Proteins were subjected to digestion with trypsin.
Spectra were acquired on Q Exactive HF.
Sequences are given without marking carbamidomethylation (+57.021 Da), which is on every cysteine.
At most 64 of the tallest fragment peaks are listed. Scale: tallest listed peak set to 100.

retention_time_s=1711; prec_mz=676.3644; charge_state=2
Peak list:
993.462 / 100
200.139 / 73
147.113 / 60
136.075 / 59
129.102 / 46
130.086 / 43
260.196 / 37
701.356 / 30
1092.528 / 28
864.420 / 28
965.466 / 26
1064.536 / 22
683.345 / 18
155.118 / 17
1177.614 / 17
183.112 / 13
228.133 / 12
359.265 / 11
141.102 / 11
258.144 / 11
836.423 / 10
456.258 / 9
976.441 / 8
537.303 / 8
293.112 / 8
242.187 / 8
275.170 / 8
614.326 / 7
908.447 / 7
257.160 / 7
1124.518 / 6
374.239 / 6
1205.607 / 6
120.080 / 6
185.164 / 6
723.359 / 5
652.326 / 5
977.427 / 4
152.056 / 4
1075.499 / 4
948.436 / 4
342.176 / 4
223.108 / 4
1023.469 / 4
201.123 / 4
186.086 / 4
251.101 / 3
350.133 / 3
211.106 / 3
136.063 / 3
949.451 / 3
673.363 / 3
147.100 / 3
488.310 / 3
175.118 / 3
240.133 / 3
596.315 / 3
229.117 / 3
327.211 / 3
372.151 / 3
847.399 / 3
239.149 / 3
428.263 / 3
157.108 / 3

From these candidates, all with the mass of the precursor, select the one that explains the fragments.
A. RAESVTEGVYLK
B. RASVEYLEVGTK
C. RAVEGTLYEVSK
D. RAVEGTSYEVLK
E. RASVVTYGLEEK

RAVEGTSYEVLK (D).

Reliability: 0.99
Ion assignments: [(147.113, "y1 +K"), (260.196, "y2 +L"), (359.265, "y3 +V"), (488.310, "y4 +E"), (327.211, "b3 +RAV"), (456.258, "b4 +E"), (614.326, "b6 +GT"), (701.356, "b7 +S"), (864.420, "b8 +Y"), (993.462, "b9 +E"), (1092.528, "b10 +V"), (1205.607, "b11 +L"), (129.102, "y1-H2O"), (130.086, "y1-NH3"), (242.187, "y2-H2O"), (1177.614, "y11-H2O"), (596.315, "b6-H2O"), (683.345, "b7-H2O"), (342.176, "b7-H2O++"), (847.399, "b8-NH3"), (976.441, "b9-NH3"), (1075.499, "b10-NH3"), (428.263, "a4"), (673.363, "a7"), (836.423, "a8"), (965.466, "a9"), (1064.536, "a10"), (201.123, "internal-VE-CO"), (211.106, "internal-VE-H2O"), (223.108, "internal-SY-CO"), (229.117, "internal-VE"), (251.101, "internal-SY"), (293.112, "internal-YE"), (136.075, "imm. Y")]